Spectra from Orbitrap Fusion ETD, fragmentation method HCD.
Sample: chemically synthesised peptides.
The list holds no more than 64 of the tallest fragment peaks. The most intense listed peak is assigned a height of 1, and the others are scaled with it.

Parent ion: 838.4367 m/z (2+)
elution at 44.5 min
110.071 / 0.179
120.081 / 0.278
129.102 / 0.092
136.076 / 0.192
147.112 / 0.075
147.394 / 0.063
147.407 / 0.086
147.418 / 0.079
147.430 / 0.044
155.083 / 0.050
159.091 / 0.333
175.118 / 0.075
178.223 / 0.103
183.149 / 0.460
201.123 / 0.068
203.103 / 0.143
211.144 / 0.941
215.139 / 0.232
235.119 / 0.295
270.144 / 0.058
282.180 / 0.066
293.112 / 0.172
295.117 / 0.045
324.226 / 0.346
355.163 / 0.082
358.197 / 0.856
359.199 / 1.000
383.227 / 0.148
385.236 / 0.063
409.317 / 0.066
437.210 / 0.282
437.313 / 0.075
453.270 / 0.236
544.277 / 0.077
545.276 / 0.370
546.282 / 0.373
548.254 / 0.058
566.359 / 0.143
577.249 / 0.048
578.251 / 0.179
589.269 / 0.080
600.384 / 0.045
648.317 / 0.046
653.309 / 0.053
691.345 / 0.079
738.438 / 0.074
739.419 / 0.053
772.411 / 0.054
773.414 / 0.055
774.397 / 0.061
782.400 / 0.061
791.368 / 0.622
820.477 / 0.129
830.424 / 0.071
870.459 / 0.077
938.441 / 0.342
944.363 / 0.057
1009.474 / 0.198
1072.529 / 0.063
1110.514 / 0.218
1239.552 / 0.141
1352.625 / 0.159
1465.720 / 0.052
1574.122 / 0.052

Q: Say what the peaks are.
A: 203.103 is y2 +PS, 437.210 is y4 +PH, 791.368 is y8, 938.441 is y9 +F, 1009.474 is y10 +A, 1110.514 is y11 +T, 1239.552 is y12 +E, 1352.625 is y13 +L, 1465.720 is y14 +I, 211.144 is b2 +LP, 324.226 is b3 +I, 437.313 is b4 +L, 566.359 is b5 +E, 738.438 is b7 +TA, 548.254 is y5-H2O, 183.149 is a2, 409.317 is a4, 235.119 is PH internal, 355.163 is PAGE internal, 453.270 is PILE internal, 589.269 is PAGEPH internal, 110.071 is Imm-H, 120.081 is Imm-F

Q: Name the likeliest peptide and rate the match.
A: LPILETAFPAGEPHPS
Reliability: 0.99
Next best: -